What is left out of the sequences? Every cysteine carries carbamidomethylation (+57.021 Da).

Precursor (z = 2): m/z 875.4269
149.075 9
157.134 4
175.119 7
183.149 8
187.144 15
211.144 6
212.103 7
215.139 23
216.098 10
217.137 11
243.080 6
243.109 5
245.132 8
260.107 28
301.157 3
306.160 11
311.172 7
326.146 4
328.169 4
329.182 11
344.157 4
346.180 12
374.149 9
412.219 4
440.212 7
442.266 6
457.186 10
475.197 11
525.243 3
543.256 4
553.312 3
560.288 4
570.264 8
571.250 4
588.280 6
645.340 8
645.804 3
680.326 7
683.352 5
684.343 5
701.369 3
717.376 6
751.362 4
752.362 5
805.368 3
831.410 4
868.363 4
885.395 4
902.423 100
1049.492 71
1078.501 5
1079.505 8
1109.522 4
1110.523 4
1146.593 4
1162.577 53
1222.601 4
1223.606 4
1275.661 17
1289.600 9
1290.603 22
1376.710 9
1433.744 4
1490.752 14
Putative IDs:
* MQNTLLFPCPLEMR, 99%
Elemental formula: C76H124N20O21S3; Error: -1.1 ppm; Intensity explained: 76%; Source protein: Acyl-CoA thioesterase 2 (tesB, A0A6L9JNU8); Protein positions: 148-161; Stretches of unproven order: M1-Q2, P10-E12
Matched peaks: 175.12 y1, 183.15 internal PL-CO, 187.14 internal TL-CO, 211.14 internal PL, 215.14 internal TL, 216.10 internal NT, 217.14 internal FP-CO, 243.08 b2-NH3, 243.11 internal QN, 245.13 internal FP, 260.11 b2, 306.16 y2, 311.17 internal NTL-H2O, 326.15 internal QNT-H2O, 329.18 internal NTL, 344.16 internal QNT, 374.15 b3, 442.27 internal NTLL, 457.19 b4-H2O, 475.20 b4, 560.29 a5, 571.25 b5-NH3, 588.28 b5, 645.34 y5, 683.35 b6-H2O, 684.34 b6-NH3, 701.37 b6, 805.37 y6, 831.41 b7-NH3, 885.40 y7-NH3, 902.42 y7, 1049.49 y8, 1162.58 y9, 1275.66 y10, 1376.71 y11, 1490.75 y12

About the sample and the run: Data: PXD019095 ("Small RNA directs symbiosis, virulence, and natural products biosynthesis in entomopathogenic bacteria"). The biological material was derived from Photorhabdus laumondii. The protease here was trypsin. Recorded on Q Exactive.